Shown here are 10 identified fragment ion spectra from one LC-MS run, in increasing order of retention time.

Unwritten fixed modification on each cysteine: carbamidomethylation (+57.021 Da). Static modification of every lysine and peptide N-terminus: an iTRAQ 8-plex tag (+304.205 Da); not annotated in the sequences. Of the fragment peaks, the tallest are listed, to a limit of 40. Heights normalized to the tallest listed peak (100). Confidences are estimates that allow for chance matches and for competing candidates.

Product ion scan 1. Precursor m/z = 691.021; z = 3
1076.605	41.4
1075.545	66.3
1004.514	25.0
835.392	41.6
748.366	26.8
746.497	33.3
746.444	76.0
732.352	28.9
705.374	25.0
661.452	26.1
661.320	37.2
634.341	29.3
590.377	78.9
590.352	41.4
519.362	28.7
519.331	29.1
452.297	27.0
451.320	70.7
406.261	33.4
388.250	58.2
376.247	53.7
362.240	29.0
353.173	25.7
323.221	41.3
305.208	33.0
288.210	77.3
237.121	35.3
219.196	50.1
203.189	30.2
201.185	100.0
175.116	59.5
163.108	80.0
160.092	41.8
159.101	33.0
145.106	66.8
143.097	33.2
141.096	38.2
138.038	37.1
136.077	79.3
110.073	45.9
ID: TIAVGPETYSSGSNDIR
Confidence in the match: 0.90
Annotated peaks: 175.116 is y1, 661.320 is y6, 748.366 is y7, 835.392 is y8, 406.261 is b1, 590.377 is b3, 732.352 is y14-H2O 2+, 136.077 is imm Y

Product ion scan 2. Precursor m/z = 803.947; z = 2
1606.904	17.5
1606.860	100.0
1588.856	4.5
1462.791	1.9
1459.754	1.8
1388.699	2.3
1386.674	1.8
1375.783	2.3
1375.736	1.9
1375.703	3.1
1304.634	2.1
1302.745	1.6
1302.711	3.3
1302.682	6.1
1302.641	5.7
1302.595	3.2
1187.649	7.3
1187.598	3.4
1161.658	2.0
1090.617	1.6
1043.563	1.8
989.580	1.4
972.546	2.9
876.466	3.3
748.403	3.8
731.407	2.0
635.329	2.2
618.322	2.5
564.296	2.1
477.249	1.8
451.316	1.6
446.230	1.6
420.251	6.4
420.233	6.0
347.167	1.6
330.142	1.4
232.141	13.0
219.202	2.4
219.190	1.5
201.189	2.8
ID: DGSALQLTAVDGR
Confidence in the match: 0.99
Annotated peaks: 232.141 is y2, 347.167 is y3, 446.230 is y4, 618.322 is y6, 731.407 is y7, 972.546 is y9, 1187.649 is y12, 420.233 is b1, 564.296 is b3, 635.329 is b4, 748.403 is b5, 876.466 is b6, 1090.617 is b8, 1161.658 is b9, 1375.736 is b11, 330.142 is y3-NH3, 1606.860 is precursor

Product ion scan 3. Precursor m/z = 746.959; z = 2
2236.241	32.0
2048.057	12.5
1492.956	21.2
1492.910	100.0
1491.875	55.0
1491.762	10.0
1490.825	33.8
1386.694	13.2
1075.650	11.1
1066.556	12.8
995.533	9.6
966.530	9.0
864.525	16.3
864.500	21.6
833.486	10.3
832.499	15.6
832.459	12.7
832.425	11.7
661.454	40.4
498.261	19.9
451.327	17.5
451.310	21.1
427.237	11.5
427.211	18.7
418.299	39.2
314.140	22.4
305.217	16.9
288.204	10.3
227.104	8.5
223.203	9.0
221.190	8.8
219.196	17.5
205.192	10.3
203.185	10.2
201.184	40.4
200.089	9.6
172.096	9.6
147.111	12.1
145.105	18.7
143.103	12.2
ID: LLEGDPLK
Confidence in the match: 0.90
Annotated peaks: 451.310 is y1, 661.454 is y3, 1075.650 is y7, 418.299 is b1, 832.459 is b5, 1492.910 is precursor

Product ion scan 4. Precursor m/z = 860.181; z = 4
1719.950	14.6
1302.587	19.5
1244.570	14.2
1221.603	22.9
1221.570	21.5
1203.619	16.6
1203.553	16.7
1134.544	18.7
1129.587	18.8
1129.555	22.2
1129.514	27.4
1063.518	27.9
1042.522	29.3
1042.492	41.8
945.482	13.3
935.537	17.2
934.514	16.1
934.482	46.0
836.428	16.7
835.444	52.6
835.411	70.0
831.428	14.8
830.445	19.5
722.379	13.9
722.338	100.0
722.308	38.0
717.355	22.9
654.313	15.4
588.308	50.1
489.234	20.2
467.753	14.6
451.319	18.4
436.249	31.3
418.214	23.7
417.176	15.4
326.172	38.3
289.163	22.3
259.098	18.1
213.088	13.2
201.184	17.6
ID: MGNDLVEASPLDSSATPFGDSPDLEVAENR
Confidence in the match: 0.90
Annotated peaks: 289.163 is y2, 489.234 is y4, 588.308 is y5, 717.355 is y6, 830.445 is y7, 945.482 is y8, 1042.522 is y9, 1129.555 is y10, 1244.570 is y11, 436.249 is b1, 722.338 is b4, 835.444 is b5, 934.482 is b6, 1221.603 is b9, 1203.619 is b9-H2O, 213.088 is internal PD, 326.172 is internal PLD, 417.176 is internal PFGD

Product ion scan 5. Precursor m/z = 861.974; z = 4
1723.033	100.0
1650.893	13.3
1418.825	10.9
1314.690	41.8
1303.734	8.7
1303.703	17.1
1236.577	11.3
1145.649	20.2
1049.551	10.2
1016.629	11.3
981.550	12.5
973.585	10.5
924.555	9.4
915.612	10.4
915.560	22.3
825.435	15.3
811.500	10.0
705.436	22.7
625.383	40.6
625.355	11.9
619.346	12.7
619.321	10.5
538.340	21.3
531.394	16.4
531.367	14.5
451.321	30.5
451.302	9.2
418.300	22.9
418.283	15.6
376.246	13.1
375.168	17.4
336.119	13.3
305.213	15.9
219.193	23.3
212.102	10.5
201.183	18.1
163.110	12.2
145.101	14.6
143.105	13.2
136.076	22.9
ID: LISSPLTM[Oxidation]ASYGDVIYVPNYESVSSK
Confidence in the match: 0.90
Annotated peaks: 451.321 is y1, 538.340 is y2, 625.383 is y3, 1314.690 is y9, 418.300 is b1, 705.436 is b4, 1016.629 is b7, 1145.649 is b8-H2O, 1303.734 is b10-H2O, 336.119 is internal YGD, 375.168 is internal PNY, 136.076 is imm Y, 305.213 is tag ion

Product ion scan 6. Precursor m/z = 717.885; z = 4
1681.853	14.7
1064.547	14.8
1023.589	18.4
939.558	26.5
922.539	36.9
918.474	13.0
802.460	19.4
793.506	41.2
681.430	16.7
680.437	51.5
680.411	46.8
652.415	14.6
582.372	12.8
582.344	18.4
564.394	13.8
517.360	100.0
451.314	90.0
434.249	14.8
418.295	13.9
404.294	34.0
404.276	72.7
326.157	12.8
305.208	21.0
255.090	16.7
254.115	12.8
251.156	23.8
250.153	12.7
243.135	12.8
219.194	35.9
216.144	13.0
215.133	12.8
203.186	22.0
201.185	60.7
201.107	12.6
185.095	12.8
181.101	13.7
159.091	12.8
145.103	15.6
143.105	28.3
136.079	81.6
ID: VLYLETPSSAPTQLFDGYMK
Confidence in the match: 0.90
Annotated peaks: 451.314 is y1, 582.344 is y2, 1064.547 is y6, 404.276 is b1, 517.360 is b2, 680.411 is b3, 793.506 is b4, 922.539 is b5, 1023.589 is b6, 652.415 is a3, 305.208 is tag ion

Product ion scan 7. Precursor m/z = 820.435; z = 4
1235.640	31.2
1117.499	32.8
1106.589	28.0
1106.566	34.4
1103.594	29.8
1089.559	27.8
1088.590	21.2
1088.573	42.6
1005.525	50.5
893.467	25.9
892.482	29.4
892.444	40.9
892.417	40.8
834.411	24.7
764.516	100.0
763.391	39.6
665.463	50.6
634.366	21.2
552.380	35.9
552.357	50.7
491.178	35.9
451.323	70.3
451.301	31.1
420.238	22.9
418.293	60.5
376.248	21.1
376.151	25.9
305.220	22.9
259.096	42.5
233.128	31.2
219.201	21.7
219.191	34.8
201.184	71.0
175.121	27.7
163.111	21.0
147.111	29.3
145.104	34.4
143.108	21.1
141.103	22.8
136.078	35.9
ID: ISEEEITFLTGGDDPYDDNVVLTK
Confidence in the match: 0.90
Annotated peaks: 451.323 is y1, 552.357 is y2, 764.516 is y4, 418.293 is b1, 634.366 is b3, 892.444 is b5, 1005.525 is b6, 1106.589 is b7, 1088.573 is b7-H2O, 1235.640 is b8-H2O, 136.078 is imm Y

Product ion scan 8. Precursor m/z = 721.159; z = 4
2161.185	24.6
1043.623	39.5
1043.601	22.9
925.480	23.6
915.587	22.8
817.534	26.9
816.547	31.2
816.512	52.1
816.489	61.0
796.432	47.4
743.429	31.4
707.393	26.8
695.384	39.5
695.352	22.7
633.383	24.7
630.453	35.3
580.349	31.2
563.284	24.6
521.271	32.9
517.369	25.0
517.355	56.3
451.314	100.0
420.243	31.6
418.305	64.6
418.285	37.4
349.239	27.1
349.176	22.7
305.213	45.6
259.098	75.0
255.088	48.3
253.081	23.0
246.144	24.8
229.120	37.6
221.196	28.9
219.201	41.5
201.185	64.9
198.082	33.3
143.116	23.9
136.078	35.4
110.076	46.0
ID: LVIADVAGLAPGTGSLTVFTNEK
Confidence in the match: 0.90
Annotated peaks: 451.314 is y1, 418.305 is b1, 517.369 is b2, 630.453 is b3, 816.512 is b5, 915.587 is b6, 1043.623 is b8, 925.480 is y5-NH3, 305.213 is tag ion

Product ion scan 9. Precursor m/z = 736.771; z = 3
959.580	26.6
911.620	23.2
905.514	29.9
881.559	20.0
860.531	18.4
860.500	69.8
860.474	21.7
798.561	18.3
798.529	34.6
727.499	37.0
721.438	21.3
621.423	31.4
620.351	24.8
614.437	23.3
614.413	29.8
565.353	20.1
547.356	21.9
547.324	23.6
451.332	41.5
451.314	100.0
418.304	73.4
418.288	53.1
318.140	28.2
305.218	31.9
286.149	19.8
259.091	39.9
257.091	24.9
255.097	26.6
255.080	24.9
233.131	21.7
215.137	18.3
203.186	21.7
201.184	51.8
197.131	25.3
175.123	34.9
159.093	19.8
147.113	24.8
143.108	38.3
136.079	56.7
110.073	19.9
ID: LPVLALVDSDPYGLK
Confidence in the match: 0.99
Annotated peaks: 451.314 is y1, 621.423 is y3, 418.304 is b1, 614.413 is b3, 727.499 is b4, 798.529 is b5, 911.620 is b6

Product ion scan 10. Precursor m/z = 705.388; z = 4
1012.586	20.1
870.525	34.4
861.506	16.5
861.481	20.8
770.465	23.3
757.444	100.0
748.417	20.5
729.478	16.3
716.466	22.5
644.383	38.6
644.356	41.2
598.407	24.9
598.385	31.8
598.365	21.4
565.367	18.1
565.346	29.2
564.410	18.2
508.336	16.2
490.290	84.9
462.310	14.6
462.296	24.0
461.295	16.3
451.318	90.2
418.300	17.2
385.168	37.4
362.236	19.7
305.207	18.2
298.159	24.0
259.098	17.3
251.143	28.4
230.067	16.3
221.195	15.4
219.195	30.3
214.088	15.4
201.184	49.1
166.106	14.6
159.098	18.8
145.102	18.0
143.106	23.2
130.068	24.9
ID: GQPGLLQFGSSTSEILETAFK
Confidence in the match: 0.90
Annotated peaks: 451.318 is y1, 598.385 is y2, 770.465 is y4, 1012.586 is y6, 362.236 is b1, 490.290 is b2, 644.356 is b4, 757.444 is b5, 870.525 is b6, 462.296 is a2

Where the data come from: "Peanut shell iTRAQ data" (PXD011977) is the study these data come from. The biological source of the sample is Arachis hypogaea. Conditions of this sample: run type: fraction series; material: shell; extract: high-pH reversed-phase peptide fraction; itraq channels: mixed treatment conditions. Proteins were proteolysed with trypsin. The spectra were recorded on TripleTOF 5600.